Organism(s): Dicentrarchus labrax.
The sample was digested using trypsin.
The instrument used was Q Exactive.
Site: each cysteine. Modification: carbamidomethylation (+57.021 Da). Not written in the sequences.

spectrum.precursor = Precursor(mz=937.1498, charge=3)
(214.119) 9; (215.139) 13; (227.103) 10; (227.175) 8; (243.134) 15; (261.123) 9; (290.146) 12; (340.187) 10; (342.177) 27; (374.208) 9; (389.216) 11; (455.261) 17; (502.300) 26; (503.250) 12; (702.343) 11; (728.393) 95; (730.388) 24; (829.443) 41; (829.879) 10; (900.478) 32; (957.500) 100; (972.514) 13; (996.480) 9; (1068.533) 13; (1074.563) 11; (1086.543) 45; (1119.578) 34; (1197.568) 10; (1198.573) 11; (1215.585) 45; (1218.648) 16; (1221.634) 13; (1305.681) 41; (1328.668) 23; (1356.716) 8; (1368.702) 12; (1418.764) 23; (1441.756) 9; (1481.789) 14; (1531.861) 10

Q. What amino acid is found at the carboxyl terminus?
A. Arginine (R)

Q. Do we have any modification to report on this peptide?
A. Nope.

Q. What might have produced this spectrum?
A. MLKPYLEQAFFLLEEGATPELVDR
Reliability: firm, 99%
Not ruled out: none

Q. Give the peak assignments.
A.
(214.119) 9 [unassigned]; (215.139) 13 [internal-LE-CO]; (227.103) 10 [internal-PE]; (227.175) 8 [internal-LL]; (243.134) 15 [internal-LE]; (261.123) 9 [internal-PY]; (290.146) 12 [y2]; (340.187) 10 [internal-PEL]; (342.177) 27 [unassigned]; (374.208) 9 [internal-PYL]; (389.216) 11 [y3]; (455.261) 17 [unassigned]; (502.300) 26 [y4]; (503.250) 12 [internal-PYLE]; (702.343) 11 [internal-PYLEQA]; (728.393) 95 [y6]; (730.388) 24 [unassigned]; (829.443) 41 [y7]; (829.879) 10 [unassigned]; (900.478) 32 [y8]; (957.500) 100 [y9]; (972.514) 13 [unassigned]; (996.480) 9 [unassigned]; (1068.533) 13 [y10-H2O]; (1074.563) 11 [b9]; (1086.543) 45 [y10]; (1119.578) 34 [unassigned]; (1197.568) 10 [y11-H2O]; (1198.573) 11 [y11-H2O 13C]; (1215.585) 45 [y11]; (1218.648) 16 [unassigned]; (1221.634) 13 [b10]; (1305.681) 41 [unassigned]; (1328.668) 23 [y12]; (1356.716) 8 [unassigned]; (1368.702) 12 [b11]; (1418.764) 23 [unassigned]; (1441.756) 9 [y13]; (1481.789) 14 [b12]; (1531.861) 10 [unassigned]